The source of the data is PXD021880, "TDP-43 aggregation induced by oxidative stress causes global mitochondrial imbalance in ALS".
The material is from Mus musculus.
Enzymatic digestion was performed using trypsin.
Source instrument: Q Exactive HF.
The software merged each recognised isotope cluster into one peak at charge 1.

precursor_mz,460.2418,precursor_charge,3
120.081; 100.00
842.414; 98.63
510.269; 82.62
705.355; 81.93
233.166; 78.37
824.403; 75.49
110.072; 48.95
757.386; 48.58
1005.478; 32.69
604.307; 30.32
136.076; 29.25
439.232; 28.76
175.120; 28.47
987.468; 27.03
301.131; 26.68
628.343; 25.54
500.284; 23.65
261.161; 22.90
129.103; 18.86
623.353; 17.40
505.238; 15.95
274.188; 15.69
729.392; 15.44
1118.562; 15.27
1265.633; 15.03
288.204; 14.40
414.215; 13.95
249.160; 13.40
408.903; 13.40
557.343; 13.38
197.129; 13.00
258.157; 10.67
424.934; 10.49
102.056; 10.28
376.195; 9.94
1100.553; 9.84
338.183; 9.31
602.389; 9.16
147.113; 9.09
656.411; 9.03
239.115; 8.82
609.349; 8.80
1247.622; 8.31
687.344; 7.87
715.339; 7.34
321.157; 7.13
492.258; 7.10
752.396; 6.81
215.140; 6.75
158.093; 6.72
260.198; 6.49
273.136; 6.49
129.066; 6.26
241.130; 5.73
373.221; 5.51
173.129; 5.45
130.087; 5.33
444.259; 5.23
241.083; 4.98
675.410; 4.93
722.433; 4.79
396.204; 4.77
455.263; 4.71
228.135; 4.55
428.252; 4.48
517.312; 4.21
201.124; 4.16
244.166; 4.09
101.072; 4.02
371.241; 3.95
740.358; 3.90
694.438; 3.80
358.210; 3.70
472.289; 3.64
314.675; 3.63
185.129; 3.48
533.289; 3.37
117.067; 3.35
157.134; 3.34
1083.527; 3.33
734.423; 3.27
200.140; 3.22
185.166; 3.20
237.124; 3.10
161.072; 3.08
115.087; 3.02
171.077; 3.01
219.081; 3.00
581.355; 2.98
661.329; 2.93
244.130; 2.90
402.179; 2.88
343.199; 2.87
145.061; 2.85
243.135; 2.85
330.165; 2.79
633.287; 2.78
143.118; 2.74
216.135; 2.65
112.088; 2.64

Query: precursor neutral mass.
Applying (m/z − 1.00728) × 3 yields 1377.704 Da.

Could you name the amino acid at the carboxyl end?
R (arginine).

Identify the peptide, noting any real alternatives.
LFLYHTVENSR - very high

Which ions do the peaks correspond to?
175.120 = y(1) +R, 376.195 = y(3) +NS, 505.238 = y(4) +E, 604.307 = y(5) +V, 705.355 = y(6) +T, 842.414 = y(7) +H, 1005.478 = y(8) +Y, 1118.562 = y(9) +L, 1265.633 = y(10) +F, 261.161 = b(2) +LF, 158.093 = y(1)-NH3, 687.344 = y(6)-H2O, 824.403 = y(7)-H2O, 987.468 = y(8)-H2O, 1247.622 = y(10)-H2O, 1100.553 = b(9)-NH3, 233.166 = a(2), 173.129 = internal-TV-CO, 201.124 = internal-TV, 239.115 = internal-HT, 273.136 = internal-YH-CO, 301.131 = internal-YH, 330.165 = internal-TVE, 338.183 = internal-HTV, 402.179 = internal-YHT, 414.215 = internal-LYH, 102.056 = Imm-E, 110.072 = Imm-H, 112.088 = Imm-R-NH3, 120.081 = Imm-F, 136.076 = Imm-Y

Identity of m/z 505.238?
The peak at m/z 505.238 belongs to y(4), i.e. the last 4 residues (ENSR), charge 1+.